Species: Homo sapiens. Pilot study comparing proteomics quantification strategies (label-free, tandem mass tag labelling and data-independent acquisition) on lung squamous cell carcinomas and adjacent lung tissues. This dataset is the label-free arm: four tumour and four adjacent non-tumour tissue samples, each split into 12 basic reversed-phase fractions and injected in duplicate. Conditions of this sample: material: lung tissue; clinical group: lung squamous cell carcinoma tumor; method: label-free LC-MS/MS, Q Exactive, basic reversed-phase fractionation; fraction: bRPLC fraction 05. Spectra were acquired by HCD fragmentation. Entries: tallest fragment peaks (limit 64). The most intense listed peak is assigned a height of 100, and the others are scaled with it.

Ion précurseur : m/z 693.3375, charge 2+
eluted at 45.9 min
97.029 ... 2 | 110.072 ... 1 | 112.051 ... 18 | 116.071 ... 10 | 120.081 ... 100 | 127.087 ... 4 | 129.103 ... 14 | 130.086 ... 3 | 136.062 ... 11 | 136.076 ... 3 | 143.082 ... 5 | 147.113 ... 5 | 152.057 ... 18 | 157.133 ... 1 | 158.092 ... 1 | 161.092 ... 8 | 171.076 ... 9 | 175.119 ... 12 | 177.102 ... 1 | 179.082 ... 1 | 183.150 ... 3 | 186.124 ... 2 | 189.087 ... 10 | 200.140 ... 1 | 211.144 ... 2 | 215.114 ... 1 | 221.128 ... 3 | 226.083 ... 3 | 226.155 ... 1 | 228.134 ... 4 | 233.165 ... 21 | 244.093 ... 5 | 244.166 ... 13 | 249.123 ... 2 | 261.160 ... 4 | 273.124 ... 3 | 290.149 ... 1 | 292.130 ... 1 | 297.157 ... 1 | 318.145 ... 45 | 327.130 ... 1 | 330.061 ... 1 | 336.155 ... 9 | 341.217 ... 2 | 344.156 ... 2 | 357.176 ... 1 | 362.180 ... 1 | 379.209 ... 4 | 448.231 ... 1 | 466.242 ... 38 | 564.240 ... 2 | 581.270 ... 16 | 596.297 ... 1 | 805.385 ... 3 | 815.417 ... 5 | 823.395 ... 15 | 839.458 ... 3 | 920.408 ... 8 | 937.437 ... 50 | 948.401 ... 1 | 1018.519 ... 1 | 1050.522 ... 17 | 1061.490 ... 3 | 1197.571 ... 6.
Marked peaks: 120.081 -> imm. F, 937.437 -> y(8), 318.145 -> b(3)-H2O, 466.242 -> y(4), 233.165 -> FI-CO internal, 1050.522 -> y(9), 581.270 -> y(5), 823.395 -> y(7), 175.119 -> y(1), 189.087 -> b(2), 171.076 -> b(2)-H2O, 336.155 -> b(3), 920.408 -> y(8)-NH3, 161.092 -> a(2), 244.093 -> NE internal, 261.160 -> FI internal, 379.209 -> y(3), 228.134 -> IN internal, 221.128 -> TF-CO internal, 805.385 -> y(7)-H2O, 226.083 -> NE-H2O internal, 249.123 -> TF internal, 564.240 -> y(5)-NH3, 357.176 -> INE internal, 448.231 -> y(4)-H2O, 200.140 -> IN-CO internal, 362.180 -> y(3)-NH3, 158.092 -> y(1)-NH3, 292.130 -> SGF internal
Assignment: STFINELDSGFR, 99%
Mods: none; Chemical formula: C61H92N16O21; Theoretical neutral mass: 1384.6623 Da; Precursor error: -1.3 ppm; Explained intensity: 72%; Bonds covered: 8 of 11; Source protein: Translin (TSN, Q15631); Protein positions: 171-182; Organism: Homo sapiens; Residues the ladder does not order: S1-T2, E6-L7, G10-F11